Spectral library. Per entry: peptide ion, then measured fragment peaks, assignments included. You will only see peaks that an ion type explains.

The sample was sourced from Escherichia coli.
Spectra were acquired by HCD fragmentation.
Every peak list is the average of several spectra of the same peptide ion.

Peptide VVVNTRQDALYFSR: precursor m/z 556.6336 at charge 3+
Masse 120.082 Int. 6 [immonium F]
Masse 136.077 Int. 7 [immonium Y]
Masse 171.151 Int. 44 [a_2]
Masse 175.120 Int. 7 [y_1]
Masse 199.146 Int. 19 [b_2]
Masse 409.223 Int. 5 [y_3]
Masse 572.287 Int. 9 [y_4]
Masse 628.828 Int. 4 [y_10^2+]
Masse 677.337 Int. 4 [y_11-17^2+]
Masse 685.373 Int. 4 [y_5]
Masse 685.849 Int. 22 [y_11^2+]
Masse 726.380 Int. 4 [y_12-18^2+]
Masse 726.873 Int. 7 [y_12-17^2+]
Masse 735.384 Int. 100 [y_12^2+]
Masse 756.410 Int. 8 [y_6]
Masse 784.919 Int. 22 [y_13^2+]
Masse 999.495 Int. 3 [y_8]
Confidence: very high

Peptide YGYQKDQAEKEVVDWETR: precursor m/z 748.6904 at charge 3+
Masse 101.071 Int. 12 [immonium Q]
Masse 102.055 Int. 7 [immonium E]
Masse 136.076 Int. 100 [immonium Y]
Masse 158.092 Int. 5 [y_1-17]
Masse 159.091 Int. 13 [immonium W]
Masse 175.119 Int. 18 [y_1]
Masse 193.097 Int. 12 [a_2]
Masse 221.092 Int. 11 [b_2]
Masse 244.092 Int. 5 [internal DQ]
Masse 259.140 Int. 6 [y_2-17]
Masse 276.166 Int. 24 [y_2]
Masse 292.129 Int. 7 [internal YQ]
Masse 591.288 Int. 41 [y_4]
Masse 706.314 Int. 21 [y_5]
Masse 805.383 Int. 25 [y_6]
Masse 866.928 Int. 7 [y_14^2+]
Masse 904.452 Int. 23 [y_7]
Masse 1033.494 Int. 21 [y_8]
Masse 1161.592 Int. 8 [y_9]
Confidence: very high